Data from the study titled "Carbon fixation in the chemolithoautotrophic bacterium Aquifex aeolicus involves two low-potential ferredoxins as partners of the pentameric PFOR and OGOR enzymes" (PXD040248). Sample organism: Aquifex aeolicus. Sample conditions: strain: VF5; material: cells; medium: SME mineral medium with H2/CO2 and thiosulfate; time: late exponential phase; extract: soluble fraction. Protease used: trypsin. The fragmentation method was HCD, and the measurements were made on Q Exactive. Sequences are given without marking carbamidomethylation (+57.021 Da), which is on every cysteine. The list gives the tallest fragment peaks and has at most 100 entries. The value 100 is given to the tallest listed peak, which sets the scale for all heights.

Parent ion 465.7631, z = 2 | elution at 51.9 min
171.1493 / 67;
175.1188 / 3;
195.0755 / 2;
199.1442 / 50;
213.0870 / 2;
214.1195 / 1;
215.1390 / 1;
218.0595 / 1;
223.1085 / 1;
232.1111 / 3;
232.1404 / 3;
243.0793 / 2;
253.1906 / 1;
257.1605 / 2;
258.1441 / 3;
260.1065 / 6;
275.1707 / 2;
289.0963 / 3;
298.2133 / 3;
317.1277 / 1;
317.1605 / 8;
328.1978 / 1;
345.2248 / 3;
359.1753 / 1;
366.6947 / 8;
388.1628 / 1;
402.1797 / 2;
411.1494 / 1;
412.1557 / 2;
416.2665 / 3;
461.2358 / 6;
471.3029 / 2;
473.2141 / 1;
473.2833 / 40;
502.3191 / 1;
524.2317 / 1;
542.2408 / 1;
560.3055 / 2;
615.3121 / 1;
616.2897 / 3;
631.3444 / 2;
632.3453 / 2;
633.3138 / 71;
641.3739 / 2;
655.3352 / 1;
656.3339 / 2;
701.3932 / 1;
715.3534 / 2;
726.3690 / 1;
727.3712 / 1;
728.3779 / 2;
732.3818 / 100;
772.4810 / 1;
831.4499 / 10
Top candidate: VVVCGALGR [secure, 99%]
Chemical formula: C39H71N13O11S
Calculated monoisotopic mass: 929.5117 Da
Backbone bonds with an ion: 7 of 8
Protein: 4-hydroxy-tetrahydrodipicolinate reductase (dapB, O67061)
Organism: Aquifex aeolicus
Observed mass: 929.512 Da
Annotated peaks: a2 (171.1493); y1 (175.1188); b2 (199.1442); internal-CG (218.0595); internal-VC-CO (232.1111); y2 (232.1404); internal-VC (260.1065); internal-CGA (289.0963); b3 (298.2133); internal-VCG (317.1277); y6^2+ (317.1605); y3-NH3 (328.1978); y3 (345.2248); internal-VVC (359.1753); y7^2+ (366.6947); internal-VCGA (388.1628); internal-CGAL (402.1797); y5 (473.2833); y6-NH3 (616.2897); y6 (633.3138); y7-NH3 (715.3534); y7 (732.3818); y8 (831.4499)